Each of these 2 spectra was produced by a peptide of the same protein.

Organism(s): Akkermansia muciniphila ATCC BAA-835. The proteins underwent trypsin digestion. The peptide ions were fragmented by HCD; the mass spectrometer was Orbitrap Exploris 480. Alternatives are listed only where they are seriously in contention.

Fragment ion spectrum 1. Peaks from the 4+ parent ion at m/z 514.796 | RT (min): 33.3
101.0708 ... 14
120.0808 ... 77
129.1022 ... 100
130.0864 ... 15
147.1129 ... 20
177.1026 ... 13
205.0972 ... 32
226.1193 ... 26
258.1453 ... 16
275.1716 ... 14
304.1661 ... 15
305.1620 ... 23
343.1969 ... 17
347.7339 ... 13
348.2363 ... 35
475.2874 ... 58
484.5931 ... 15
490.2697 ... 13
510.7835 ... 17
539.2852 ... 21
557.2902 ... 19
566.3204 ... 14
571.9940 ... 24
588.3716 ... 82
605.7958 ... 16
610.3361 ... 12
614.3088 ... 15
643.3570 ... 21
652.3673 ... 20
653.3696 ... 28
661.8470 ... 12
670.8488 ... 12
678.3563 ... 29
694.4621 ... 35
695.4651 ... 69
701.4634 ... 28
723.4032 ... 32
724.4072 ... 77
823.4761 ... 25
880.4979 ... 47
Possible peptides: {"KVDWRDELANKLISIQK": "near certain"}
Assigned peaks: 101.0708 Q immonium, 129.1022 y1-H2O+, 130.0864 y1-NH3+, 147.1129 y1+, 258.1453 y2-NH3+, 275.1716 y2+, 343.1969 b3+, 475.2874 y4+, 490.2697 b12+++, 557.2902 b9++, 571.9940 y14+++, 588.3716 y5+, 605.7958 b10-NH3++, 610.3361 y15+++, 614.3088 b10++, 643.3570 y16+++, 678.3563 b11++
Probable second peptide in the scan: FGVALFGSTK/2 at m/z 513.79, with 205.0972 b2+, 304.1661 b3+, 539.2852 y5+, 652.3673 y6+, 723.4032 y7+

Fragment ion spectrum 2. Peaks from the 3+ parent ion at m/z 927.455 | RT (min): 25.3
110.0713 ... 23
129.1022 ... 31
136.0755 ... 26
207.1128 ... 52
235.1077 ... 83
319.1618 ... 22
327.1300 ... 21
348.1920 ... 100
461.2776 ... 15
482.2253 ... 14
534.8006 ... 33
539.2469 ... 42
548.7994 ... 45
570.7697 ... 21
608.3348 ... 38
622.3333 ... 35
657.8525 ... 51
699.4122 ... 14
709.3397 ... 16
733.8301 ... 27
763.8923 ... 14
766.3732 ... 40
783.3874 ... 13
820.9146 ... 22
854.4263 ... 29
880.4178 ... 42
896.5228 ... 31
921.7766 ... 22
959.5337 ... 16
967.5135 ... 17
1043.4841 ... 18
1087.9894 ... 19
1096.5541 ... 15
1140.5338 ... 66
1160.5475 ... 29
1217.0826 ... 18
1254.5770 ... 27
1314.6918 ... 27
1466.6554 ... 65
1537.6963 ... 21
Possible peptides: {"AYLIKQQNHFAPDNPYNGGIGYGDK": "near certain"}
Assigned peaks: 110.0713 H immonium, 129.1022 y1-H2O+, 136.0755 Y immonium, 207.1128 a2+, 235.1077 b2+, 319.1618 y3+, 327.1300 int. PDN, 348.1920 b3+, 461.2776 b4+, 482.2253 y4+, 539.2469 y5+, 548.7994 b9++, 570.7697 y11++, 622.3333 b10++, 657.8525 b11++, 733.8301 y14++, 763.8923 b13++, 766.3732 y8+, 820.9146 b14++, 880.4178 y9+, 921.7766 prec-NH3+++, 959.5337 b8+, 1043.4841 y10+, 1087.9894 y20-NH3++, 1140.5338 y11+, 1160.5475 y21++, 1217.0826 y22++, 1254.5770 y12+, 1314.6918 b11+, 1466.6554 y14+, 1537.6963 y15+

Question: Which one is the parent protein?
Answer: Cycloartenol synthase-like protein (Amuc_0525, B2UNZ3).

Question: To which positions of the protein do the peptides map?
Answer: AYLIKQQNHFAPDNPYNGGIGYGDK (146-170), KVDWRDELANKLISIQK (339-355).

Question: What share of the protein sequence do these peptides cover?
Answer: 11% (42 of 392 residues).